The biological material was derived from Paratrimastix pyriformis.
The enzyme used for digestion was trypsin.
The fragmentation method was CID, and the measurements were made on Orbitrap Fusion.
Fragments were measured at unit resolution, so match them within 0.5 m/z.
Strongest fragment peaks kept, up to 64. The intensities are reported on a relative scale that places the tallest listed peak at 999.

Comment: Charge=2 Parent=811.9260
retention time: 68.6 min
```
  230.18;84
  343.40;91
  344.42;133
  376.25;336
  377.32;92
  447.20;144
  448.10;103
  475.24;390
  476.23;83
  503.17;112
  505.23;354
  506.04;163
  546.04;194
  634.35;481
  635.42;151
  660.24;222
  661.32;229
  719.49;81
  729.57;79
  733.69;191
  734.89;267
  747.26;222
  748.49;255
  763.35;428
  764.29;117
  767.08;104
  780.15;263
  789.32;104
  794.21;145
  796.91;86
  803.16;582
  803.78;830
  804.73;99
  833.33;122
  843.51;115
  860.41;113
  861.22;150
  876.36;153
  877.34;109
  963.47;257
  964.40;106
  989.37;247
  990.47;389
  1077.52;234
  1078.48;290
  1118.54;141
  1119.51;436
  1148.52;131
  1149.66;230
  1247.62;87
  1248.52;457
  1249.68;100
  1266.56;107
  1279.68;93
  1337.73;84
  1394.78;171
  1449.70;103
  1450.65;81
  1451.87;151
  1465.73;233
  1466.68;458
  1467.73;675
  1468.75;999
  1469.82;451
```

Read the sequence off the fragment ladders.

Precursor m/z 811.9260 at 2+ works out to 1621.837 Da neutral mass.

y fragments, read from the C-terminus, starting with one water and one proton (19.018):
y1 376.25: +357.23 = K(+229.16)
y2 505.23: +128.98 = E
y3 634.35: +129.12 = E
y4 763.35: +129.00 = E
y5 876.36: +113.01 = L/I
y6 963.47: +87.11 = S
y7 1077.52: +114.05 = N
y8 1148.52: +71.00 = A
y9 1279.68: +131.16 = M
Remaining mass between the last y ion and MH+: 343.16 = tentatively N, or G + G, after taking off the terminal +229.16

The b-ion series, read from the N-terminus, with a start of 1.007 (one proton):
b(n) 475.24: +474.23 = a gap (could be M + N, after taking off the terminal +229.16, in either order)
b(n) 660.24: +185.00 = a gap (could be A + N, or G + Q, in either order)
b(n) 747.26: +87.02 = S
b(n) 860.41: +113.15 = L/I
b(n) 989.37: +128.96 = E
b(n) 1118.54: +129.17 = E
b(n) 1247.62: +129.08 = E
MH+ - H2O - last b ion: 357.21 = K(+229.16)

Result: <343.16>MANSLEEEK(tmt), incomplete where a mass is shown. Mass does not tell L from I, so L stands for either.

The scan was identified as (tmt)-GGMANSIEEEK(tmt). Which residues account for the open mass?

Gap 343.16 -> (tmt)-GG (343.206)
The peptide's calculated mass is 1621.839 Da.

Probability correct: 0.99
Ions assigned: 376.25 [y1], 377.32 [y1 iso1], 447.20 [a3], 475.24 [b3], 476.23 [b3 iso1], 505.23 [y2], 506.04 [y2 iso1], 634.35 [y3], 635.42 [y3 iso1], 660.24 [b5], 747.26 [b6], 763.35 [y4], 764.29 [y4 iso1], 803.16 [prec-H2O^2+], 803.78 [prec-NH3^2+], 860.41 [b7], 876.36 [y5], 877.34 [y5 iso1], 963.47 [y6], 964.40 [y6 iso1], 989.37 [b8], 1077.52 [y7], 1118.54 [b9], 1148.52 [y8], 1247.62 [b10], 1279.68 [y9]